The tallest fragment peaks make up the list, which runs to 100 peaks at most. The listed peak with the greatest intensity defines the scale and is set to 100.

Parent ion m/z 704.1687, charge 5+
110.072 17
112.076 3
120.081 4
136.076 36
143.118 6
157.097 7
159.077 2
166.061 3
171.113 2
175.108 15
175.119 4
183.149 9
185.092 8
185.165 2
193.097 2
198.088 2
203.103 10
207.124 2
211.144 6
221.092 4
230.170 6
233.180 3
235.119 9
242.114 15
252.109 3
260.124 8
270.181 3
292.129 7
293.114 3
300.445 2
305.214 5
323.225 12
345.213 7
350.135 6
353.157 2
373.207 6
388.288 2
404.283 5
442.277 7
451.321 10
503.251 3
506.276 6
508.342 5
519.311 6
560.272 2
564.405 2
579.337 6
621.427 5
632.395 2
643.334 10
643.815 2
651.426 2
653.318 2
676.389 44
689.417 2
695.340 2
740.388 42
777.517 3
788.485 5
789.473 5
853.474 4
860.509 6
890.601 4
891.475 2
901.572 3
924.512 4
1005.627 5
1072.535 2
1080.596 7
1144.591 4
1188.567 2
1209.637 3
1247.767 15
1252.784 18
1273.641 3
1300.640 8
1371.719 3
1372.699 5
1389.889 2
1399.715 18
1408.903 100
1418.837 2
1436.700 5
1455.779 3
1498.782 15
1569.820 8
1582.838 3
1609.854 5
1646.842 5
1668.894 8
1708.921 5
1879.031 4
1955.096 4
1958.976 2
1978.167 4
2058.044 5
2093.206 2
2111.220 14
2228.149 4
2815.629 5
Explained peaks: 175.119 y1 +R, 506.276 y4 +AIM[Oxidation], 643.334 y5 +H, 740.388 y6 +P, 853.474 y7 +L, 924.512 y8 +A, 1144.591 y10 +GY, 1273.641 y11 +E, 1436.700 y12 +Y, 1646.842 y14 +PI, 442.277 y4-CH4SO, 579.337 y5-CH4SO, 676.389 y6-CH4SO, 789.473 y7-CH4SO, 860.509 y8-CH4SO, 1080.596 y10-CH4SO, 1209.637 y11-CH4SO, 1372.699 y12-CH4SO, 1582.838 y14-CH4SO, 110.072 imm H, 136.076 imm Y, 305.214 whole tag
Top candidate: [TMTpro]-TTGIVLDSGDGVTHNVPIYEGYALPHAIM[Oxidation]R
How sure: 0.90
Mods: a TMTpro tag on the N-terminus and oxidation on M29 | Chemical formula: C150[13C]7H247N39[15N]2O48S | Calculated monoisotopic mass: 3515.8043 Da | Precursor mass error: +0.8 ppm | Intensity explained: 31% | Backbone bonds with an ion: 10 of 29 | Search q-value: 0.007 | Residues the ladder does not order: T1-V16, P17-I18, G21-Y22, A27-M29

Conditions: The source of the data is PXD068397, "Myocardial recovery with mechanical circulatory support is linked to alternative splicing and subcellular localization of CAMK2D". Origin (species): Homo sapiens. The protein sample was treated with trypsin for digestion. Spectra from Q Exactive HF-X. Fragment m/z values are singly charged equivalents where a charge could be assigned, and as recorded otherwise.